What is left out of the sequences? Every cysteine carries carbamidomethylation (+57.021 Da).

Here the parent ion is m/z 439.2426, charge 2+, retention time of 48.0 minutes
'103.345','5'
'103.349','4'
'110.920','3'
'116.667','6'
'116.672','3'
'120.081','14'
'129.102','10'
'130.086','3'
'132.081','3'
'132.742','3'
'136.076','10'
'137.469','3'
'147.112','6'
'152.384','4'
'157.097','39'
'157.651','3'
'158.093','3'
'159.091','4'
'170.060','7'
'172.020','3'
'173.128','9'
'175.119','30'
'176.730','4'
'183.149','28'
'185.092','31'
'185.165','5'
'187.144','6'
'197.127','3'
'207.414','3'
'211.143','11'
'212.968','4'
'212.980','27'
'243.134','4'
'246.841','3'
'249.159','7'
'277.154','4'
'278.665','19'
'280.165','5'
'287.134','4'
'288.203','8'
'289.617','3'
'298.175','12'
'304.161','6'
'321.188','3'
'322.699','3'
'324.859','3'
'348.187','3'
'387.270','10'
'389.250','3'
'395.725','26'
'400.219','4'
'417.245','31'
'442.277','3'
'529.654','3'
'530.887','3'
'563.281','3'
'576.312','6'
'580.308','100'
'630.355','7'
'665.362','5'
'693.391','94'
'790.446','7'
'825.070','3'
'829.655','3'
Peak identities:
imm. Y: 136.076
a2: 157.097
y1-NH3: 158.093
y1: 175.119
internal PL-CO: 183.149
b2: 185.092
internal PL: 211.143
internal LE: 243.134
internal LY-CO: 249.159
internal LY: 277.154
b3-H2O: 280.165
y2-NH3: 287.134
b3: 298.175
y2: 304.161
y6++: 395.725
y3-NH3: 400.219
y3: 417.245
y4-NH3: 563.281
y4: 580.308
y5: 693.391
y6: 790.446
Ranked matches:
1. SPLYLER - 0.99
Mods: none; Calculated mass: 876.4705 Da; Error: +0.1 ppm; Bonds covered: 6 of 6; Protein's organism: Stylophora pistillata

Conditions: Sample source (organism): Stylophora pistillata. The sample: material: skeleton (cleaned skeletal powder); treatment: BS3 cross-linking; extract: EDTA-soluble skeletal organic matrix. Digestion: trypsin. For these measurements the instrument was Q Exactive HF.